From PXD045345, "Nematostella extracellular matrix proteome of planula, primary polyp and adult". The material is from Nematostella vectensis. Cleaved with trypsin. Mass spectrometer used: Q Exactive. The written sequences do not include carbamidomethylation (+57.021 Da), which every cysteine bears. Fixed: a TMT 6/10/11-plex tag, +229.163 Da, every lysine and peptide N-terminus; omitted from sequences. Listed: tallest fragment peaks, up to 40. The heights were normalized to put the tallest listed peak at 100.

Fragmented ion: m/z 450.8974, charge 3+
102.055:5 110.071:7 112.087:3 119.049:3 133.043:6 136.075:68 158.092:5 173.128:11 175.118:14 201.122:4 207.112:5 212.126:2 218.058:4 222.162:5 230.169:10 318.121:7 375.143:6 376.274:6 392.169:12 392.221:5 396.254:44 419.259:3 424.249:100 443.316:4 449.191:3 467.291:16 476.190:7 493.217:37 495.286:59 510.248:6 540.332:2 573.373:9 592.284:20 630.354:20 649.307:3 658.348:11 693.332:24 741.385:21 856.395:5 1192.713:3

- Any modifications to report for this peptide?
  Negative.

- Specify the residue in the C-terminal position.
  R, arginine.

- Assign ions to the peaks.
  [(175.118, "y1 +R"), (392.169, "y3 +GC"), (493.217, "y4 +T"), (592.284, "y5 +V"), (693.332, "y6 +T"), (856.395, "y7 +Y"), (424.249, "b2 +GH"), (495.286, "b3 +A"), (658.348, "b4 +Y"), (158.092, "y1-NH3"), (318.121, "y2-NH3"), (375.143, "y3-NH3"), (476.190, "y4-NH3"), (741.385, "b5-H2O"), (396.254, "a2"), (467.291, "a3"), (630.354, "a4"), (173.128, "int TV-CO"), (201.122, "int TV"), (218.058, "int GC"), (110.071, "Imm-H"), (112.087, "Imm-R-NH3"), (133.043, "Imm-C(cam)"), (136.075, "Imm-Y"), (230.169, "intact tag")]

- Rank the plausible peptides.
  GHAYTVTGCR (99%)

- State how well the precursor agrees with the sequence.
  The computed m/z is 450.8977; the error is therefore -0.7 ppm.

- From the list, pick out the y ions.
  y1, y3, y4, y5, y6 and y7.

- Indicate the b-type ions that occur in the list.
  b2, b3 and b4.